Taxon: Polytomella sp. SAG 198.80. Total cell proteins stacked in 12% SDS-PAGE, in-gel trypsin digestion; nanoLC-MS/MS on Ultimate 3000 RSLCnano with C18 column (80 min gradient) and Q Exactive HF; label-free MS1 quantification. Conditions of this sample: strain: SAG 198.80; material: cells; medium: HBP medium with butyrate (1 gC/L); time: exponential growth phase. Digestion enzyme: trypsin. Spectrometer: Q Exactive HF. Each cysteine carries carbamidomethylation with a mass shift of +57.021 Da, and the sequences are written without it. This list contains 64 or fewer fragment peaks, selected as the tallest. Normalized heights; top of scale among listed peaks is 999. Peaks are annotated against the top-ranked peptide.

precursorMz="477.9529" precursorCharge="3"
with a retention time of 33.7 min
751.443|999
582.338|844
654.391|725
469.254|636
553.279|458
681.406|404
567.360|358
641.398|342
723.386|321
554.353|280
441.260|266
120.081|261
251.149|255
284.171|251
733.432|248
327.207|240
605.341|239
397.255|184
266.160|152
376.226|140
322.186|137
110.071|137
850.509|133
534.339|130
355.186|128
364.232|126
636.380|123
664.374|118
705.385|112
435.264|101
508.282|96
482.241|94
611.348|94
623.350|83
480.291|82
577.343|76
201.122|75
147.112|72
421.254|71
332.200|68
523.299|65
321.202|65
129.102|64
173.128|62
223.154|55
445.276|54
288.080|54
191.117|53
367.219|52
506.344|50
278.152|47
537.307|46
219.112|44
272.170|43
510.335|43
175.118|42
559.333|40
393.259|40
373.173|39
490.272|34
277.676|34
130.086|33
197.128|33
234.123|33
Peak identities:
- imm(H), 110.071
- imm(F), 120.081
- y(1)-H2O, 129.102
- y(1)-NH3, 130.086
- y(1), 147.112
- a(2), 191.117
- VP internal, 197.128
- b(2), 219.112
- LH-CO internal, 223.154
- LH internal, 251.149
- y(2)-H2O, 266.160
- y(2), 284.171
- ALH internal, 322.186
- b(3), 332.200
- LHL internal, 364.232
- y(7)-H2O 2+, 367.219
- y(7) 2+, 376.226
- y(3), 397.255
- GILH internal, 421.254
- a(4), 441.260
- b(4), 469.254
- y(4), 510.335
- y(5), 567.360
- b(5), 582.338
- PSGILH internal, 605.341
- y(6)-H2O, 636.380
- y(6), 654.391
- b(6), 681.406
- y(7)-H2O, 733.432
- y(7), 751.443
- y(8), 850.509
Best match: FALHLVPSGILHK, probability 99%
Mods: none; Mass error: -2.0 ppm; Backbone bonds with an ion: 11 of 12; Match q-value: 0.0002; Neutral mass: 1430.837 Da; Order not fixed by the main ion series: F1-A2